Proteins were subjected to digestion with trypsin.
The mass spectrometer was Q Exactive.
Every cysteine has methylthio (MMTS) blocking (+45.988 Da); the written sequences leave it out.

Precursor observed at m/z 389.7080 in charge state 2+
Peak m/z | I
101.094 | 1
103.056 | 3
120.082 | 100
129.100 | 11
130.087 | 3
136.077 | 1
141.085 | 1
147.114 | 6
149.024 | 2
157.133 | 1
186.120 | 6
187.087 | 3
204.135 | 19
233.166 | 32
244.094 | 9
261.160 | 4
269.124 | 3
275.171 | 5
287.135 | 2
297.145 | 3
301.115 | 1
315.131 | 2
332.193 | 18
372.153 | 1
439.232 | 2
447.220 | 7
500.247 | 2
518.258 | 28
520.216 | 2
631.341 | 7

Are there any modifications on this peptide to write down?
No modification to report.

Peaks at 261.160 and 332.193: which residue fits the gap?
The spacing comes out at 71.033. That corresponds to alanine (A), residue mass 71.037.

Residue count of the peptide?
Peptide length = 8 residues.

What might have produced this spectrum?
FLADGAGK (almost certain)

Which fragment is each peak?
- 147.114: y1
- 204.135: y2
- 275.171: y3
- 518.258: y6
- 631.341: y7
- 261.160: b2
- 332.193: b3
- 447.220: b4
- 130.087: y1-17
- 500.247: y6-18
- 233.166: a2
- 244.094: int(ADG)
- 301.115: int(DGAG)
- 315.131: int(ADGA)
- 120.082: imm F

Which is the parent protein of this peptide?
Glutaredoxin-dependent peroxiredoxin (M1A288), residues 100 to 107 (not unique: other genes encoding it, 2).

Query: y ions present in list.
y1, y2, y3, y6 and y7.